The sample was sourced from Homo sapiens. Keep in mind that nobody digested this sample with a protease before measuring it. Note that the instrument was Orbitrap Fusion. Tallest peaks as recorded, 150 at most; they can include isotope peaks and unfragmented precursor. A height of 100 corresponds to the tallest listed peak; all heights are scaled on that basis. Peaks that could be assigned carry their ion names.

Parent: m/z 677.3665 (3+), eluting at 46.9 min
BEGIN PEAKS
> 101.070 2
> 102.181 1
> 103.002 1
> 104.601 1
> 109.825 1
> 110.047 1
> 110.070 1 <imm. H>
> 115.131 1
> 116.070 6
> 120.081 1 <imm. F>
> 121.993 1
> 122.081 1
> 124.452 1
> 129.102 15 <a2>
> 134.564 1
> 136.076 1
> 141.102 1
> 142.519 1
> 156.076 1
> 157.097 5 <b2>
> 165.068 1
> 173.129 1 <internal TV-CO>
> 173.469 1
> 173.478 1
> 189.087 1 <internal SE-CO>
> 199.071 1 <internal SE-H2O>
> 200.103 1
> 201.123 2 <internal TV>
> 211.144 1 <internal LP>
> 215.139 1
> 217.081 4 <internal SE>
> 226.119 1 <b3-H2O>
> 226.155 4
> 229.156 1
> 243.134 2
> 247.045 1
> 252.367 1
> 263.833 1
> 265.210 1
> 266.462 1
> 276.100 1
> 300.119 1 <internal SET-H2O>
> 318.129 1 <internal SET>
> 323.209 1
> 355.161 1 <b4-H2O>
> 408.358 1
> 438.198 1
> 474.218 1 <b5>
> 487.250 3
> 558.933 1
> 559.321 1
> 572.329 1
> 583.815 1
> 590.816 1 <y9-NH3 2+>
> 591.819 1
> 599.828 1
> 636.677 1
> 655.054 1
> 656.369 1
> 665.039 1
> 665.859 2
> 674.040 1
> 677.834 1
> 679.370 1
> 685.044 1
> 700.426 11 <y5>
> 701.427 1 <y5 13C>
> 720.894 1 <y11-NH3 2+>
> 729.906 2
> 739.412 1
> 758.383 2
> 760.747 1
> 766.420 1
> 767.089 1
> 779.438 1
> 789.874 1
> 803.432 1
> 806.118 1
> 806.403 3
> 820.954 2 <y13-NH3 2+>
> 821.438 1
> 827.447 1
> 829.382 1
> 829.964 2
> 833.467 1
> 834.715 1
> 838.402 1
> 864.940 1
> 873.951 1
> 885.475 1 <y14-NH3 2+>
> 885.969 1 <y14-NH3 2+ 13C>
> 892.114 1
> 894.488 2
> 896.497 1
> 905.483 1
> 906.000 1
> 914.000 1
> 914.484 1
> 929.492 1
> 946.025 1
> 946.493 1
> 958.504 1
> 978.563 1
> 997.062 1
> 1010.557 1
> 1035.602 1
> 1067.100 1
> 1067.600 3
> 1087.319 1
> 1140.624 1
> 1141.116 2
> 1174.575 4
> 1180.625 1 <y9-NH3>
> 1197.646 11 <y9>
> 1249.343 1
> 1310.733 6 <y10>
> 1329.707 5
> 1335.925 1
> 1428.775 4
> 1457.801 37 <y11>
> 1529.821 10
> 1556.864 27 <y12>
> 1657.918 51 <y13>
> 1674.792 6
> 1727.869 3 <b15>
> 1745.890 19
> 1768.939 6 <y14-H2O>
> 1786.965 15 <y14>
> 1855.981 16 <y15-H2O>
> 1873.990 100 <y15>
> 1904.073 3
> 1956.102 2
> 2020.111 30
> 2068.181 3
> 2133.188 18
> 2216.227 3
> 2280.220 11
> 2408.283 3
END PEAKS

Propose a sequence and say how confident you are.
GVSETVFLPREDHLFRK
Confidence: 99%

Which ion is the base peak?
Ion y15 is the peak at m/z 1873.990: the last 15 residues (SETVFLPREDHLFRK), charge 1+.